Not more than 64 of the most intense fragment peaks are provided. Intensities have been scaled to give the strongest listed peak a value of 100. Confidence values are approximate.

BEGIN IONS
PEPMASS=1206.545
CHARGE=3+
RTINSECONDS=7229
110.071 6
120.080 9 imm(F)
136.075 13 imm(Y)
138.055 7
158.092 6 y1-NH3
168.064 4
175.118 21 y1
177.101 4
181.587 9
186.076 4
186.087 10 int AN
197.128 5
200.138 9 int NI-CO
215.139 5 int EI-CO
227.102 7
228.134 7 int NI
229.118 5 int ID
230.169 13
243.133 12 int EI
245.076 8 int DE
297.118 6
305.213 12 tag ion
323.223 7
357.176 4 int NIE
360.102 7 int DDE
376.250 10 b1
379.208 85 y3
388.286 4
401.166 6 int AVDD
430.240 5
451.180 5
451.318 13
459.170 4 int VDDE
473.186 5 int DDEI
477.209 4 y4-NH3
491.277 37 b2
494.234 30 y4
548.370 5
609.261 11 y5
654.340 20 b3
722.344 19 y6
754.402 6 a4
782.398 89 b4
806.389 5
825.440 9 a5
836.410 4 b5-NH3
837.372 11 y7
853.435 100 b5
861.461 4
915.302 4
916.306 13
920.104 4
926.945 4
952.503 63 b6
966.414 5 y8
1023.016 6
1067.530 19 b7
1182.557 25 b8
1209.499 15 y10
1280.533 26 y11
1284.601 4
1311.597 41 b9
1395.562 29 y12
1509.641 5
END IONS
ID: (tmtpro)-ADYQAVDDEIEANIEEIDANEEDIDDGFR, probability 0.99
Modifications: a TMTpro tag on the N-terminus
Elemental formula: C146[13C]7H230N36[15N]2O63
Calculated mass: 3616.6137 Da
Share of listed intensity explained: 84%
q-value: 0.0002
Order not fixed by the main ion series: I10-I17, N20-E21, G27-F28

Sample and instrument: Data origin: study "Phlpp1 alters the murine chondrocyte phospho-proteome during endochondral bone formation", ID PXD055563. The material is from Mus musculus. Experimental condition: material: chondrocytes; extract: total protein (unenriched); fraction: 11. The digestion used trypsin. The data come from Orbitrap Fusion Lumos.